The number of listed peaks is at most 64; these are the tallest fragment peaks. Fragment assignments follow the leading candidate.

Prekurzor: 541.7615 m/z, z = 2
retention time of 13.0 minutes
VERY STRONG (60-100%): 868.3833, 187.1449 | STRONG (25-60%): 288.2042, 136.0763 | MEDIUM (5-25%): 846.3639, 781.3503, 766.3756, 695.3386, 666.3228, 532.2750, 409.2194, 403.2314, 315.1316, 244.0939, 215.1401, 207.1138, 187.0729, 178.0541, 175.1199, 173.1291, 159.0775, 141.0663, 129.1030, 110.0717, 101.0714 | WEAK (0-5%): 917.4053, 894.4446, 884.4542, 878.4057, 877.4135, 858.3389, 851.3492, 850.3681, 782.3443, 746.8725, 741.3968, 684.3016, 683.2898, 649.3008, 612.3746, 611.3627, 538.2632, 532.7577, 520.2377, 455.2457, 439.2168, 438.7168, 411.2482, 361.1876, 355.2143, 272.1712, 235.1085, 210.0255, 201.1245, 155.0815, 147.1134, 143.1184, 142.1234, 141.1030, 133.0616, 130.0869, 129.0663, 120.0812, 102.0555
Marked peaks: y1 +R (175.1199) | y3 +SF (409.2194) | y4 +E (538.2632) | y5 +Q (666.3228) | y6 +D (781.3503) | y7 +S (868.3833) | b2 +TI (215.1401) | y5-NH3 (649.3008) | y7-H2O (850.3681) | y7-NH3 (851.3492) | a2 (187.1449) | p-H2O++ (532.7577) | int(IS-CO) (173.1291) | int(IS) (201.1245) | int(SF-CO) (207.1138) | int(SF) (235.1085) | int(DQ) (244.0939) | immonium Q (101.0714) | immonium E (102.0555) | immonium F (120.0812)
Proposed sequence: TISDQESFR
Reliability: firm, 99%
Calculated monoisotopic mass: 1081.5040 Da
Error: +4.1 ppm
Bond coverage: 6 of 8
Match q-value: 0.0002
Observed mass: 1081.508 Da
Order taken from the database: T1-I2, S7-F8
Another precursor seems to contribute: ADQAYEDIR [z=2] - b2 (187.0729) | y2 (288.2042) | b3 (315.1316) | y3 (403.2314) | y4 (532.2750) | y5 (695.3386) | y6 (766.3756)

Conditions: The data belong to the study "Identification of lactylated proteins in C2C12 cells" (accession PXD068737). The origin of the sample is Mus musculus. The study examines a lactate-responsive subtype of mitochondria-derived vesicles in mouse C2C12 muscle cells. Cells treated with lactate were lysed and lactylated proteins were enriched by immunoprecipitation with an anti-lactyl-lysine antibody and identified by LC-MS/MS. A single immunoprecipitation run is deposited. Sample details: strain: C2C12; material: cells; treatment: lactate; dose: 50 mM; extract: anti-lactyl-lysine immunoprecipitation. The protease used was trypsin. MS2 spectra: HCD, acquired on Orbitrap Exploris 480.